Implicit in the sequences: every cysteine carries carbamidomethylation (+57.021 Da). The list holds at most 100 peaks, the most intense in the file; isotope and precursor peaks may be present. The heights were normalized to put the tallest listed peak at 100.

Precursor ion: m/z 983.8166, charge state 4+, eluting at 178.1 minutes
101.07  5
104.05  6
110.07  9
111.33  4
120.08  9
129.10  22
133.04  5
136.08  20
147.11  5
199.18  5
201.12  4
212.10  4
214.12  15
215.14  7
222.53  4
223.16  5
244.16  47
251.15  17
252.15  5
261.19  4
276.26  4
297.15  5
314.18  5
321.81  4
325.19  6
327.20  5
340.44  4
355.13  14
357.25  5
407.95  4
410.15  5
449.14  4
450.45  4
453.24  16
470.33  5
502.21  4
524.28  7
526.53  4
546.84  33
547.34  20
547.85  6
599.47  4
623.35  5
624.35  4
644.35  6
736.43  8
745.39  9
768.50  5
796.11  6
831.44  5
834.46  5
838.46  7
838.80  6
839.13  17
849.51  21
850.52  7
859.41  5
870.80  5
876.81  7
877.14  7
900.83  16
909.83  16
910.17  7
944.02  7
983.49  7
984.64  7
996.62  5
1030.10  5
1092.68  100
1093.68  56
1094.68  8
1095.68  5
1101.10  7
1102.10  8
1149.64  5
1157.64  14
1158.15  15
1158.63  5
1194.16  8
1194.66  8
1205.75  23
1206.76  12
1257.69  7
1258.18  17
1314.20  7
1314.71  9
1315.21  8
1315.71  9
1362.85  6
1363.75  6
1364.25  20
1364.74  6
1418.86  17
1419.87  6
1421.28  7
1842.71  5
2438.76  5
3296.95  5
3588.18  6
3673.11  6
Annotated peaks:
  101.07 imm(Q)
  110.07 imm(H)
  129.10 y1-H2O
  147.11 y1
  201.12 internal-VT
  212.10 internal-PN
  214.12 internal-GGV
  215.14 internal-TI
  223.16 a2
  244.16 y2
  251.15 b2
  252.15 b2 isotope
  325.19 internal-LPN
  327.20 internal-LGGV
  357.25 y3
  453.24 internal-PNIQ
  470.33 y4
  524.28 b9(2+)
  546.84 y10(2+)
  547.34 y10(2+) isotope
  547.85 y10(2+) 2nd isotope
  623.35 internal-PNIQAV
  624.35 internal-PNIQAV isotope
  768.50 y7
  838.46 b23(3+)
  838.80 b23(3+) isotope
  839.13 b23(3+) 2nd isotope
  944.02 b16(2+)
  1092.68 y10
  1093.68 y10 isotope
  1094.68 y10 2nd isotope
  1095.68 y10 3rd isotope
  1101.10 b20(2+)
  1157.64 b21(2+)
  1158.15 b21(2+) isotope
  1205.75 y11
  1206.76 y11 isotope
  1314.20 b25(2+)
  1314.71 b25(2+) isotope
  1315.21 b25(2+) 2nd isotope
  1315.71 b25(2+) 3rd isotope
  1363.75 b26(2+)
  1364.25 b26(2+) isotope
  1364.74 b26(2+) 2nd isotope
  1418.86 y14
  1419.87 y14 isotope
Ranked matches:
* HLQLAVRNDEELNKLLGGVTIAQGGVLPNIQAVLLPK at M+1 [likely]
* HLQLAVRNDEELNKLLGGVTIAQ[Deamidated]GGVLPNIQAVLLPK [unlikely]
Source protein: Histone H2A type 2-B (H2AC21, Q8IUE6)
Protein positions: 83-119
Taxon: Homo sapiens

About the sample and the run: Sample species: Homo sapiens. Sample conditions: method: strong cation exchange fractionation; extract: strong cation exchange peptide fraction; fraction: SCX fraction 2. Cleaved with trypsin. Dissociation method: HCD.